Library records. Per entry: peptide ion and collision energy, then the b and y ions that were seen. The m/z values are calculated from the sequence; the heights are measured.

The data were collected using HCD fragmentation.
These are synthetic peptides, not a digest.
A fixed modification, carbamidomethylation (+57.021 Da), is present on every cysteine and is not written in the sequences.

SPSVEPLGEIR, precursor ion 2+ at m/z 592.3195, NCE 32
175.119|4 "y1"
185.092|23 "b2"
272.124|13 "b3"
288.203|11 "y2"
342.706|7 "y6^2"
371.193|6 "b4"
474.267|7 "y4"
500.235|10 "b5"
548.803|13 "y10^2"
587.351|4 "y5"
684.404|100 "y6"
813.446|48 "y7"
912.515|17 "y8"
999.547|32 "y9"

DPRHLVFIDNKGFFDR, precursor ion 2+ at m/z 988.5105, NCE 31
175.119|9 "y1"
883.442|7 "y7"
930.997|100 "y15^2"
978.552|6 "b8"
1686.875|1 "b14"

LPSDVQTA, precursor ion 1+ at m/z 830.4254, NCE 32
211.144|26 "b2"
298.176|14 "b3"
319.161|22 "y3"
413.203|100 "b4"
418.230|2 "y4"
512.271|82 "b5"
640.330|54 "b6"
717.341|37 "y7"
741.378|16 "b7"

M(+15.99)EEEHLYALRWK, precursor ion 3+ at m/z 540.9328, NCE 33
147.113|5 "y1"
277.085|7 "b2"
301.692|1 "y4^2"
333.192|4 "y2"
336.618|8 "b5^2"
337.211|4 "y5^2"
393.160|3 "b6^2"
406.128|3 "b3"
418.742|16 "y6^2"
475.285|16 "y7^2"
489.293|10 "y3"
535.170|13 "b4"
543.814|26 "y8^2"
602.377|26 "y4"
608.335|12 "y9^2"
672.229|17 "b5"
672.857|24 "y10^2"
673.414|69 "y5"
737.378|21 "y11^2"
785.313|4 "b6"
836.478|100 "y6"
949.562|27 "y7"
1086.621|3 "y8"

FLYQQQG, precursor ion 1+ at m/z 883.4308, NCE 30
204.098|18 "y2"
261.160|100 "b2"
332.156|25 "y3"
424.223|30 "b3"
460.215|5 "y4"
552.282|21 "b4"
680.340|16 "b5"
808.399|6 "b6"

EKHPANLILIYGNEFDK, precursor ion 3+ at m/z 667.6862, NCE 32
147.113|16 "y1"
258.145|3 "b2"
262.140|9 "y2"
339.172|1 "b6^2"
395.204|3 "b3"
395.714|13 "b7^2"
409.208|18 "y3"
436.693|4 "y7^2"
452.256|22 "b8^2"
493.235|1 "y8^2"
508.798|13 "b9^2"
538.251|7 "y4"
563.294|3 "b5"
565.340|6 "b10^2"
652.294|9 "y5"
677.337|7 "b6"
709.315|63 "y6"
790.421|34 "b7"
872.378|100 "y7"
903.505|28 "b8"
985.463|40 "y8"
1016.589|18 "b9"
1098.547|35 "y9"
1129.673|4 "b10"

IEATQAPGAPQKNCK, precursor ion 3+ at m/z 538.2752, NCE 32
147.113|3 "y1"
243.134|65 "b2"
307.143|4 "y2"
314.171|9 "b3"
387.700|14 "y6^2"
415.219|2 "b4"
421.186|8 "y3"
423.219|2 "y7^2"
451.729|2 "y8^2"
500.256|78 "y9^2"
535.774|34 "y10^2"
549.281|8 "y4"
599.803|11 "y11^2"
614.314|3 "b6"
650.327|21 "y12^2"
677.340|14 "y5"
685.846|58 "y13^2"
750.367|26 "y14^2"
774.393|47 "y6"
845.430|5 "y7"
902.451|12 "y8"
999.504|100 "y9"
1070.541|16 "y10"